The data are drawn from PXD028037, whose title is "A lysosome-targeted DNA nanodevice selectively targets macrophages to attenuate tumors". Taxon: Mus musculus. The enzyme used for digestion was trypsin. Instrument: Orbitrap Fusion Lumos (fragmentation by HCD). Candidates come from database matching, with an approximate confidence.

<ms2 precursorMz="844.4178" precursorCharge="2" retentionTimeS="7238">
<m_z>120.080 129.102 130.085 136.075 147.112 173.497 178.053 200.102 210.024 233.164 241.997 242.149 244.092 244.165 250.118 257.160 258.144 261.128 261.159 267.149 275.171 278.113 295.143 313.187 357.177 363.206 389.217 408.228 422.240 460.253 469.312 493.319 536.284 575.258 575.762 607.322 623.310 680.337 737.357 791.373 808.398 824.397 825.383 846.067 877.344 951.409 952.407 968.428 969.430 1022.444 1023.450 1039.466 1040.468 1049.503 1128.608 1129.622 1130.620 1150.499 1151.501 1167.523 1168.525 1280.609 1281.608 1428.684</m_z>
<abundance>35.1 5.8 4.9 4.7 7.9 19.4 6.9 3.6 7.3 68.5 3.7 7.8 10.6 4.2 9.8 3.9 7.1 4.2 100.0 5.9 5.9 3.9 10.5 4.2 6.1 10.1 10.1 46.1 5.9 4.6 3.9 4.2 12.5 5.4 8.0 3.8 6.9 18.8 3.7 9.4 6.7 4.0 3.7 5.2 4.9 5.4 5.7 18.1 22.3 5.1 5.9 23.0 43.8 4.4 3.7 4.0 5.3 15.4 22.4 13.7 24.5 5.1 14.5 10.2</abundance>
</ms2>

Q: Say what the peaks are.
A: {"261.16": "b2", "233.16": "a2", "408.23": "b3", "120.08": "imm F", "1039.47": "y9", "680.34": "y6", "968.43": "y8", "1150.50": "y10-17", "1167.52": "y10", "536.28": "y4", "295.14": "internal-FF", "389.22": "internal-FIQ", "791.37": "y7-17", "147.11": "y1", "242.15": "internal-IQ", "258.14": "y2-17", "623.31": "y5", "808.40": "y7", "275.17": "y2", "1023.45": "y9-17 M+1", "422.24": "y3", "267.15": "internal-FF-28", "129.10": "y1-18", "952.41": "y8-17 M+1", "575.26": "y10-18^2+", "951.41": "y8-17", "1022.44": "y9-17", "1280.61": "y11", "130.09": "y1-17", "460.25": "internal-FIQA", "313.19": "internal-IQA", "257.16": "y2-18", "200.10": "internal-QA"}

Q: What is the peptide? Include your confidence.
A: IFFIQAC(cam)QGSNFQK
Conf.: 99%
Competing matches: n/a